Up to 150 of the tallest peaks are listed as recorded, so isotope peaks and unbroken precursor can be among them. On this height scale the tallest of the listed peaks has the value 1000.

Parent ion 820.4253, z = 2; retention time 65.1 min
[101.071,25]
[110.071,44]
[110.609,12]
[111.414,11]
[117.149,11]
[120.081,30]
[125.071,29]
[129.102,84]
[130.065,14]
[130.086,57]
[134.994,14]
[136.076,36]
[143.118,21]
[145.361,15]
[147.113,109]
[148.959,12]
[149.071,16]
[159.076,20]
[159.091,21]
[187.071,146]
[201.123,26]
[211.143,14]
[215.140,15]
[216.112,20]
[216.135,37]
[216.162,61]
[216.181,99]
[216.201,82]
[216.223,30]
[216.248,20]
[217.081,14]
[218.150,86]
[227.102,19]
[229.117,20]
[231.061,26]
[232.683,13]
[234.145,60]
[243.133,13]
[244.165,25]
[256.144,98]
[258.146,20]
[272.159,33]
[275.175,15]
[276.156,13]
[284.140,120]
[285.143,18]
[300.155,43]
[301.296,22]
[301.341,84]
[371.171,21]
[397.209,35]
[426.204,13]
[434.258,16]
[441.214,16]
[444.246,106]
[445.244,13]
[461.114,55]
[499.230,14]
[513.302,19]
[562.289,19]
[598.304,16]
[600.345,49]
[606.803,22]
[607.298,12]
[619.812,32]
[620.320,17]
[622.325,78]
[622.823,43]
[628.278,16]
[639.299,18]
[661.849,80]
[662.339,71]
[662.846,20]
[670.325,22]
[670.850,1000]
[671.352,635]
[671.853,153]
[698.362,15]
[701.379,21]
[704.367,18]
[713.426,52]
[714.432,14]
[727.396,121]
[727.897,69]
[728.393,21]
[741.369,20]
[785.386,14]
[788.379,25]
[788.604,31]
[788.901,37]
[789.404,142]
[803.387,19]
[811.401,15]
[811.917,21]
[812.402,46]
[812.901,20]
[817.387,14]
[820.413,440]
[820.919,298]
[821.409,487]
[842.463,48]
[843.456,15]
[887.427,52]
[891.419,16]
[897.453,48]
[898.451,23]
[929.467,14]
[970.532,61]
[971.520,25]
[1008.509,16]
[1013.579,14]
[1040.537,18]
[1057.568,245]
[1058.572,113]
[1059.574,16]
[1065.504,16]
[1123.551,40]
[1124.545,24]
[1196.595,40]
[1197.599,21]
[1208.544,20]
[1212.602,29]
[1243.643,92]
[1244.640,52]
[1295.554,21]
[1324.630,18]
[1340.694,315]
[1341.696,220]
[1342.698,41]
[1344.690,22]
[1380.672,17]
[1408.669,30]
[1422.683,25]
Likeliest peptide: GEIPWSQELRPEAK [99%]
Mods: none; Calculated mass: 1638.8366 Da; Share of listed intensity explained: 59%; Cleavages seen: 11 of 13; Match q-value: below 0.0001; Residues the ladder does not order: G1-E2, P11-E12
Marked peaks: 670.85 y11²⁺, 671.35 y11²⁺+i, 1340.69 y11, 1057.57 y9, 1341.70 y11+i, 671.85 y11²⁺+2i, 187.07 b2, 727.40 y12²⁺, 284.14 internal PW, 1058.57 y9+i, 147.11 y1, 444.25 y4, 256.14 internal PW-CO, 1243.64 y10, 218.15 y2, 129.10 y1-H2O, 661.85 y11-H2O²⁺, 622.33 y10²⁺, 662.34 y11-NH3²⁺, 727.90 y12²⁺+i, 970.53 y8, 130.09 y1-NH3, 713.43 y6, 1244.64 y10+i, 600.35 y5, 842.46 y7, 300.16 b3, 622.82 y10²⁺+i, 1342.70 y11+2i, 1196.60 b10, 397.21 b4, 272.16 a3, 201.12 y2-NH3, 101.07 imm Q, 670.33 b6, 811.92 prec-NH3²⁺, 371.17 internal PWS, 159.09 imm W, 1197.60 b10+i, 728.39 y12²⁺+2i, 662.85 y11-NH3²⁺+i, 159.08 a2, 227.10 internal PE, 285.14 internal PW+i, 1040.54 y9-NH3, 1059.57 y9+2i, 215.14 internal EI-CO, 211.14 internal IP, 499.23 internal PWSQ, 714.43 y6+i, 243.13 internal EI

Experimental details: The sample was obtained from Mus musculus. Brain regions lysed in SDS; MED FASP digestion with LysC then trypsin without cysteine alkylation; LC-MS/MS on Q Exactive HF; MaxQuant analysis with total protein approach quantification. Protease for the digest: trypsin. Instrument and fragmentation method: Q Exactive HF, HCD.